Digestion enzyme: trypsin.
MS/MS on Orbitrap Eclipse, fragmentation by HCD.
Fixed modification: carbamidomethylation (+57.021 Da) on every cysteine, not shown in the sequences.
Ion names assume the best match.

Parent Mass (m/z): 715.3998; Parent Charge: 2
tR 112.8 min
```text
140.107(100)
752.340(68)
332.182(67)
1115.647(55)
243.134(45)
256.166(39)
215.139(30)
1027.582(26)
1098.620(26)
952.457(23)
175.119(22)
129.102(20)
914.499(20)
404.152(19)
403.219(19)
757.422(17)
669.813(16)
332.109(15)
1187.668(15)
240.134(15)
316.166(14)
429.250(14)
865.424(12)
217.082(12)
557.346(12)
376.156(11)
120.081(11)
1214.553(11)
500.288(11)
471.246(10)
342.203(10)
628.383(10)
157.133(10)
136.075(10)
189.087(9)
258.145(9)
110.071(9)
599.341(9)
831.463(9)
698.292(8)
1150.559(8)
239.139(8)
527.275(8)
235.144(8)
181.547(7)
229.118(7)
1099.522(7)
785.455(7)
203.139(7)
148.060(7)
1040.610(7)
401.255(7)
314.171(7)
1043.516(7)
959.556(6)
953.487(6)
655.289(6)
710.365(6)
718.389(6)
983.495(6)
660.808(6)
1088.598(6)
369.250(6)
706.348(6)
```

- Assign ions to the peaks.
  148.06 = y1 | 332.18 = y2 | 403.22 = y3 | 831.46 = y7 | 959.56 = y8 | 1088.60 = y9 | 1187.67 = y10 | 243.13 = b2 | 342.20 = b3 | 471.25 = b4 | 599.34 = b5 | 914.50 = b8 | 1027.58 = b9 | 1098.62 = b10 | 314.17 = y2-H2O | 215.14 = a2 | 256.17 = int. AIA | 316.17 = int. PFA | 369.25 = int. IAK[Propionyl] | 429.25 = int. PFAI | 500.29 = int. PFAIA | 120.08 = immonium F

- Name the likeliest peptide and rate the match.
  IEVEKPFAIAK[Propionyl]E
Conf.: 0.90
Next best: none close

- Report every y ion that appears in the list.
  y1, y2, y3, y7, y8, y9 and y10.

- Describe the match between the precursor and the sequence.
  Against the calculated m/z of 715.4005, the error is -1.0 ppm.